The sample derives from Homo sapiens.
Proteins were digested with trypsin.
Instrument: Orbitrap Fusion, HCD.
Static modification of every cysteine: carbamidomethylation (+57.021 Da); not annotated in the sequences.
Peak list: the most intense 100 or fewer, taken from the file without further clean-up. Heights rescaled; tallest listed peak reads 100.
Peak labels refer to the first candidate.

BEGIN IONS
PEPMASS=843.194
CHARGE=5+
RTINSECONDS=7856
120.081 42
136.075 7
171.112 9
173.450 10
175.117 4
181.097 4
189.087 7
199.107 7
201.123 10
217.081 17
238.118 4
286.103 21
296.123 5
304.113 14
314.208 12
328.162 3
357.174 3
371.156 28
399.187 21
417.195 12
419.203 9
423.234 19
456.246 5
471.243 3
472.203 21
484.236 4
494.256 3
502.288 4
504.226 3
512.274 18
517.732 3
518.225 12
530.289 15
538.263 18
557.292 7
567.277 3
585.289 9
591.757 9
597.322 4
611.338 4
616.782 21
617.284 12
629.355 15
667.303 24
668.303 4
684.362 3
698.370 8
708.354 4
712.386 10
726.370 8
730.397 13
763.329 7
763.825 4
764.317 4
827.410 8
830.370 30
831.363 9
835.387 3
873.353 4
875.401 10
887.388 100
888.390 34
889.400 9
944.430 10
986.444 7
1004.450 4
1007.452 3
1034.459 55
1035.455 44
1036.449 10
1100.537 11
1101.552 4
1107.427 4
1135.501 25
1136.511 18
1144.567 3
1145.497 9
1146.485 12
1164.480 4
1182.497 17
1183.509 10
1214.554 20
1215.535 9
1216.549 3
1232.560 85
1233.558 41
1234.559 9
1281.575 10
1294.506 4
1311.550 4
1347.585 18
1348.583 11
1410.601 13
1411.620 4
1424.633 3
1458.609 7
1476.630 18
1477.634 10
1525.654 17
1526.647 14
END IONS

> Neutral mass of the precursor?
Using (m/z − 1.00728) × 5, the mass is 4210.934 Da.

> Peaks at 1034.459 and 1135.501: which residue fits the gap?
Gap of 101.042 observed, consistent with residue mass 101.048 for threonine (T).

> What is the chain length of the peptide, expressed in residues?
Peptide length = 37 residues.

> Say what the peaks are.
175.117 is y1; 423.234 is y3; 538.263 is y4; 667.303 is y5; 830.370 is y6; 887.388 is y7; 1034.459 is y8; 517.732 is y8^2; 1135.501 is y9; 1232.560 is y10; 616.782 is y10^2; 1347.585 is y11; 1476.630 is y12; 217.081 is b2; 304.113 is b3; 417.195 is b4; 530.289 is b5; 629.355 is b6; 730.397 is b7; 1100.537 is b11; 1214.554 is y10-18; 1215.535 is y10-17; 1458.609 is y12-18; 286.103 is b3-18; 399.187 is b4-18; 512.274 is b5-18; 611.338 is b6-18; 712.386 is b7-18; 189.087 is a2; 502.288 is a5; 171.112 is int TP-28; 181.097 is int TP-18; 199.107 is int TP; 201.123 is int SL; 314.208 is int SLL; 357.174 is int TPSA; 371.156 is int PSAD; 419.203 is int PSPH; 471.243 is int DILE; 484.236 is int PSADI; 597.322 is int PSADIL; 120.081 is immonium F; 136.075 is immonium Y; 617.284 is y10^2 13C; 668.303 is y5 13C; 888.390 is y7 13C; 889.400 is y7 13C2; 1035.455 is y8 13C; 1136.511 is y9 13C; 1216.549 is y10-17 13C; 1233.558 is y10 13C; 1234.559 is y10 13C2; 1348.583 is y11 13C; 1477.634 is y12 13C

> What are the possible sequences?
SESLLVTPSADILEPSPHPDMLCFVEDPTFGYEDFTR
Match confidence: 99%

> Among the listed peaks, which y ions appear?
y1, y3, y4, y5, y6, y7, y8, y9, y10, y11 and y12.